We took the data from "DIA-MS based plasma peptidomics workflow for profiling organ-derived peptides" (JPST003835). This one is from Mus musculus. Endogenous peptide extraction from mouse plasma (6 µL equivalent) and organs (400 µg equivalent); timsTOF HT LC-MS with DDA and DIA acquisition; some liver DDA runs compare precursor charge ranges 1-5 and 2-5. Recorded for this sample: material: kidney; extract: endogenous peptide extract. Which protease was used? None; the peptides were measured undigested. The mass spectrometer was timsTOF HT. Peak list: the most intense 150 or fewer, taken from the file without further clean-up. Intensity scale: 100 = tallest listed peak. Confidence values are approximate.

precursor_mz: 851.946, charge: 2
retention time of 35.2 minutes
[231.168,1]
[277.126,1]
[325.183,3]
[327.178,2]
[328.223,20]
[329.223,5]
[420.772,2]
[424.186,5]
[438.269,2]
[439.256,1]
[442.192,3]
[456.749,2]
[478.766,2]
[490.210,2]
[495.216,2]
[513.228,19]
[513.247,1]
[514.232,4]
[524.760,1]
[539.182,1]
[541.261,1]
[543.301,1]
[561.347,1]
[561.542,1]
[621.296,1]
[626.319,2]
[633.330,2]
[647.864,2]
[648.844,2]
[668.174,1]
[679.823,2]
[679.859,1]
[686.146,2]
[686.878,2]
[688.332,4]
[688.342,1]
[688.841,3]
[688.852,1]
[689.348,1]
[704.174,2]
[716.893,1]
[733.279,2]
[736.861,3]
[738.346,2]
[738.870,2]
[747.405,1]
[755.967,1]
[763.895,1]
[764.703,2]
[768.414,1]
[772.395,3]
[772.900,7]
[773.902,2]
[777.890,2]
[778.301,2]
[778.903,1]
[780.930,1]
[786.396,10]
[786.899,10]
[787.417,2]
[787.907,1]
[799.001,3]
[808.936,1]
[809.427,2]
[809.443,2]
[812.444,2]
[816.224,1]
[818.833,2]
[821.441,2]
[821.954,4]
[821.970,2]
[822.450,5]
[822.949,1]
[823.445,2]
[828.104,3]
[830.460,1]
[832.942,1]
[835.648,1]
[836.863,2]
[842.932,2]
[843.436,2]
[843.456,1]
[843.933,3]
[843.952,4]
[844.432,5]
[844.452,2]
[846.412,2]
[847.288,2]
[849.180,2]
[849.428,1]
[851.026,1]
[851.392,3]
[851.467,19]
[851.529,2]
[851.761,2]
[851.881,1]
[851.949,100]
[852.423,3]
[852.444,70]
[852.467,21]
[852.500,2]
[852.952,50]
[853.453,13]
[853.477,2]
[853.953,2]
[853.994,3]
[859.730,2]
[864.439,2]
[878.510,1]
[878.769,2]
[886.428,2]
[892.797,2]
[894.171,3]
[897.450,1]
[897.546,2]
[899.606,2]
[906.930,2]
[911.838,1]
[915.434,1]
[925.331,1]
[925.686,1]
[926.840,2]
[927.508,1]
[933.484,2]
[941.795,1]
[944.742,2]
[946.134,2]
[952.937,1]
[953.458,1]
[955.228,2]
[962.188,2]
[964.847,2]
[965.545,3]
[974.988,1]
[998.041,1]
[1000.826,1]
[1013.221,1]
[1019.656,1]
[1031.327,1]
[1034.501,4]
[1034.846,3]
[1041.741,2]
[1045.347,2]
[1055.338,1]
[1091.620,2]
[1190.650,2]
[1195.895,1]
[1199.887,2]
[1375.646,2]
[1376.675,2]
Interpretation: [-17.0265]-QSKDAPQSKFFQPVL
Reliability: 99%
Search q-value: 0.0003; From protein: 2,4-dienoyl-CoA reductase [(3E)-enoyl-CoA-producing], mitochondrial (Decr1, Q9CQ62); Position in protein: 34-48; Species: Mus musculus; Residues whose order the peaks leave open: Q1-K3, P6-Q7, K9-Q12
Fragment matches: 231.168 (y2); 328.223 (y3); 878.510 (y7); 965.545 (y8); 1190.650 (y10); 688.852 (y12++); 442.192 (b4); 513.228 (b5); 738.346 (b7); 1375.646 (b12); 688.332 (b12++); 736.861 (b13++); 786.396 (b14++); 438.269 (y4-H2O); 439.256 (y4-NH3); 679.859 (y12-H2O++); 787.417 (y14-H2O++); 424.186 (b4-H2O); 495.216 (b5-H2O); 679.823 (b12-NH3++); 777.890 (b14-NH3++); 842.932 (precursor-H2O++); 843.436 (precursor-NH3++); 325.183 (int. QPV); 329.223 (y3 isotope); 514.232 (b5 isotope); 689.348 (y12++ isotope); 786.899 (b14++ isotope); 843.933 (precursor-NH3++ isotope); 844.432 (precursor-NH3++ 2nd isotope)